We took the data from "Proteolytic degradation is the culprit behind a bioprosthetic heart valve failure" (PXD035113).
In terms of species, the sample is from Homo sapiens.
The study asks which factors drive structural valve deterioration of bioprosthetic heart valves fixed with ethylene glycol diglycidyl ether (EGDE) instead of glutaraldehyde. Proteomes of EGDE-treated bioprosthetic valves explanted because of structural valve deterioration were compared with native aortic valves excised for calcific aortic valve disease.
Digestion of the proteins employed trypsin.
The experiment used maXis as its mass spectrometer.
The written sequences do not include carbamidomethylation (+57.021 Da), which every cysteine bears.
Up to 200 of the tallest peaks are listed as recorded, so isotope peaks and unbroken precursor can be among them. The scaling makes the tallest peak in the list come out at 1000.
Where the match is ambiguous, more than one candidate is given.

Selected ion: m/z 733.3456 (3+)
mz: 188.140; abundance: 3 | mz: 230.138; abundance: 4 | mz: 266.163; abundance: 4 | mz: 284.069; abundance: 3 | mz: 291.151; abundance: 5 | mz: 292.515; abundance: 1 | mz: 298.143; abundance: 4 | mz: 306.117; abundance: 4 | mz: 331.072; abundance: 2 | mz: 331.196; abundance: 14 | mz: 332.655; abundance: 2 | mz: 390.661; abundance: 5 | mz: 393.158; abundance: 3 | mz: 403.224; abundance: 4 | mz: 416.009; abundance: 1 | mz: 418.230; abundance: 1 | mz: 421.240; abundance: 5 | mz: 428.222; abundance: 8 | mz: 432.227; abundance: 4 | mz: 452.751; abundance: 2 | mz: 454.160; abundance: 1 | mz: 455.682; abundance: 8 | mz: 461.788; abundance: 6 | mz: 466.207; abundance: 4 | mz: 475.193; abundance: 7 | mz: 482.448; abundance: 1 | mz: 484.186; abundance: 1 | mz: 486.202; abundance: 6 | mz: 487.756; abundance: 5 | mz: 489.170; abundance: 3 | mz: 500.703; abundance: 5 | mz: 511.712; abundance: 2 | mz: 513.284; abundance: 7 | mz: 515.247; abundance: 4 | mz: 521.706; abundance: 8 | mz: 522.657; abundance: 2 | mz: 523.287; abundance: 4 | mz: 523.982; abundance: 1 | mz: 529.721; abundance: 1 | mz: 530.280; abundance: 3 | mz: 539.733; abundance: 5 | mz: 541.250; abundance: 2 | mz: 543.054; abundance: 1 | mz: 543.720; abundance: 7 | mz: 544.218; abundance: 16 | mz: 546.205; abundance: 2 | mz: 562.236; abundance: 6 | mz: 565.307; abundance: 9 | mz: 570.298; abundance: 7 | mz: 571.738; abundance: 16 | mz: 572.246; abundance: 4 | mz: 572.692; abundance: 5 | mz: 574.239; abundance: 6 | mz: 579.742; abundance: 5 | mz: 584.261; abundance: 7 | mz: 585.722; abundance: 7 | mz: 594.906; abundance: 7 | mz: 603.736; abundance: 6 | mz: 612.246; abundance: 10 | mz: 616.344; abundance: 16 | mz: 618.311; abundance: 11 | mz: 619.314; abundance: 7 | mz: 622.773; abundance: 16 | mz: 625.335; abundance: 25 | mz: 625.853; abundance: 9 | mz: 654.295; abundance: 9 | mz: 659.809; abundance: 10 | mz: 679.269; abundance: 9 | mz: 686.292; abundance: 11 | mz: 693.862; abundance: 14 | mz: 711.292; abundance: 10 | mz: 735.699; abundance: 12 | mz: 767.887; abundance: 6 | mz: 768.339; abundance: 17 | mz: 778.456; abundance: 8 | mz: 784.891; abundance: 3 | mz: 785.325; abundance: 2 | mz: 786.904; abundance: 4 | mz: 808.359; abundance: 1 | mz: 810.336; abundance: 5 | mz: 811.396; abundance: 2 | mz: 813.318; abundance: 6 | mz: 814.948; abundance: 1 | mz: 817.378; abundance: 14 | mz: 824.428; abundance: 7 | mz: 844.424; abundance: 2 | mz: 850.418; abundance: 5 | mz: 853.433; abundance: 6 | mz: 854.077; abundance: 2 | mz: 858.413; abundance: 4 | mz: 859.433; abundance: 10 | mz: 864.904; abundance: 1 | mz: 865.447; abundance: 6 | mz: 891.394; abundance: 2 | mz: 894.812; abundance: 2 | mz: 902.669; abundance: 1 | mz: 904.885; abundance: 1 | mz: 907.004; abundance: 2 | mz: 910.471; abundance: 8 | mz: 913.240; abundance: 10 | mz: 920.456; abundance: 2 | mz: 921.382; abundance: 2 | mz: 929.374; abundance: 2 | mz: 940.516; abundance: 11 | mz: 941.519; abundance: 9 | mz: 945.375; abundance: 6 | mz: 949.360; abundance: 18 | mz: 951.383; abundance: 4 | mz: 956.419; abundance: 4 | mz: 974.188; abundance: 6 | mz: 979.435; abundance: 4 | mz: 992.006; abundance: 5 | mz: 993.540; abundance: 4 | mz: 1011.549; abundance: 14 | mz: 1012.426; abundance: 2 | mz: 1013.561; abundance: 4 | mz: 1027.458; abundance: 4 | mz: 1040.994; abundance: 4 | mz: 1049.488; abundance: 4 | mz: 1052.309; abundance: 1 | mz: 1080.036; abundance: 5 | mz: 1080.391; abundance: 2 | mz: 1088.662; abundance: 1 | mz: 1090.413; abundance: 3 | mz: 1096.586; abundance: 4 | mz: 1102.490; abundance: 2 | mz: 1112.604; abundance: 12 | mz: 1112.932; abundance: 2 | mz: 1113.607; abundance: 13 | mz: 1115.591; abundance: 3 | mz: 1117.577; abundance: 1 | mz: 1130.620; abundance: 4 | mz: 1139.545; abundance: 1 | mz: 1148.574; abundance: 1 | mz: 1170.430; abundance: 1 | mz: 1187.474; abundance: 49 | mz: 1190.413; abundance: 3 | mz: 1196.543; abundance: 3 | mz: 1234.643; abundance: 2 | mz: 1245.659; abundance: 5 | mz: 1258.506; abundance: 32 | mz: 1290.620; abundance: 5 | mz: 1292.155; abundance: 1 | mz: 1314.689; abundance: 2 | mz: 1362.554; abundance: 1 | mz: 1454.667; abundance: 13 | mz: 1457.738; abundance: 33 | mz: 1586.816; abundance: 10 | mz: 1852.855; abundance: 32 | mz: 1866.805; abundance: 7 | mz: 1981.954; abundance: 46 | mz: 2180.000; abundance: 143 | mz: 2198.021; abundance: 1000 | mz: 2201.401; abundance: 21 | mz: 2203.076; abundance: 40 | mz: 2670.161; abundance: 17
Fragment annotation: 331.196 -> y_3 +PSK, 418.230 -> y_4 +S, 565.307 -> y_5 +F, 940.516 -> y_8 +YLV, 1011.549 -> y_9 +A, 1112.604 -> y_10 +T, 625.335 -> y_11++ +H, 693.862 -> y_12++ +H, 1457.738 -> y_13 +A, 1586.816 -> y_14 +E, 858.413 -> y_15++ +E, 1981.954 -> y_17 +EH, 949.360 -> b_8, 475.193 -> b_8++, 543.720 -> b_9++ +H, 1187.474 -> b_10 +T, 1258.506 -> b_11 +A, 711.292 -> b_12++ +Y, 817.378 -> b_14++ +LV, 993.540 -> y_9-H2O, 784.891 -> y_14-H2O++, 808.359 -> b_14-H2O++, 2198.021 -> prec, 941.519 -> y_8 iso1, 1113.607 -> y_10 iso1
Possible peptides:
1) SEEHEEAHHTAYLVFSPSK 99%
PTMs: none
Molecular formula: C97H140N26O33
Theoretical neutral mass: 2197.0076 Da
Share of listed intensity explained: 61%
Bond coverage: 13 of 18
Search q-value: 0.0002
Protein match: Alpha-2-macroglobulin (A2M, P01023)
Residues: 438-456
Protein's organism: Homo sapiens
Termini: one end was not made by the enzyme